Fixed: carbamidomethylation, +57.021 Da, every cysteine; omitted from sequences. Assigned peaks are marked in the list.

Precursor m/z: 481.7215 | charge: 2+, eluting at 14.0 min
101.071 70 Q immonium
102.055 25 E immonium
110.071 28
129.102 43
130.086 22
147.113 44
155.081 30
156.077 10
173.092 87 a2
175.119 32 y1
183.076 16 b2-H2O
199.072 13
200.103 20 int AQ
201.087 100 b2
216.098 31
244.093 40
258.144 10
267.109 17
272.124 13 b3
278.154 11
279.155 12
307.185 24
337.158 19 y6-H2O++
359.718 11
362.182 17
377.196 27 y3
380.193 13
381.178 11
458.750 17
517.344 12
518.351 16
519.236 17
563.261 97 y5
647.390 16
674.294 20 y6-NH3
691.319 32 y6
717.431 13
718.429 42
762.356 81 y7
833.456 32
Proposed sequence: AEAQGEAMR [0.99]
Formula: C37H63N13O15S
Calculated mass: 961.4287 Da
Error: -0.3 ppm
Explained intensity: 54%
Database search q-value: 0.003
Protein: Protein FAM98C (FAM98C, Q17RN3)
Neutral mass: 961.428 Da
Order not shown by the fragments: A1-E2, G5-E6, A7-M8

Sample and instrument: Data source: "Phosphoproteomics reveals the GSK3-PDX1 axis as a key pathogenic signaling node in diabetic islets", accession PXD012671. Species listed for the study: Homo sapiens and Mus musculus. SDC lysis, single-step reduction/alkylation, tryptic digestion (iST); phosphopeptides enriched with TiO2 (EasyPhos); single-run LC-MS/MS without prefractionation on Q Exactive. Recorded for this sample: material: pancreatic islets. Proteolysis was carried out with trypsin. Mass spectrometer Q Exactive, fragmentation HCD.